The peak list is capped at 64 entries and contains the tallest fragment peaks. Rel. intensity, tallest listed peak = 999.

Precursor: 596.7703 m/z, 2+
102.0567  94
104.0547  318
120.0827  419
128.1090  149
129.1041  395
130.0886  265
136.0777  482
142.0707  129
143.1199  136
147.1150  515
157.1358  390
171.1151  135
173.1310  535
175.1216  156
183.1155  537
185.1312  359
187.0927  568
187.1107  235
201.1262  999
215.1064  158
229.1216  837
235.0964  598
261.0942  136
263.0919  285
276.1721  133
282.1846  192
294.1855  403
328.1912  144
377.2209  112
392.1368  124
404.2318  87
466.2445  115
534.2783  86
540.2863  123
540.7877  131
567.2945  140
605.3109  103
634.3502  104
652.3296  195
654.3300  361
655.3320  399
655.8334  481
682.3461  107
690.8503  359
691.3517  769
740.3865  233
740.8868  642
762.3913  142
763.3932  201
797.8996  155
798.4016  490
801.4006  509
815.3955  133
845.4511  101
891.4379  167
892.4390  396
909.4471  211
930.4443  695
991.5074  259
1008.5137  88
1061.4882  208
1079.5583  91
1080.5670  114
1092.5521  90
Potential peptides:
- MMEFSYQTR: 99%
Modifications: none; Molecular formula: C51H77N13O16S2; Monoisotopic mass: 1191.5053 Da; Protein: Alpha-glycerophosphate oxidase (CKN69_02140, A0A7Z8D185); Measured neutral mass: 1191.526 Da; Residues whose order the peaks leave open: none
Fragment matches: Imm-E at 102.0567 | Imm-M at 104.0547 | Imm-F at 120.0827 | Imm-Y at 136.0777 | y1 at 175.1216 | a2 at 235.0964 | b2 at 263.0919 | y2 at 276.1721 | b3 at 392.1368 | y3 at 404.2318 | y4 at 567.2945 | y5 at 654.3300 | y6 at 801.4006 | y7 at 930.4443 | y8 at 1061.4882

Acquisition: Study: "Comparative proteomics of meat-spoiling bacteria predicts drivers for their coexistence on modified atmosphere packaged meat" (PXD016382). Conditions of this sample: material: bacterial cells; medium: meat simulation medium; time: exponential growth phase. Proteolysis was carried out with trypsin. MS2 spectra: HCD, acquired on Q Exactive HF-X.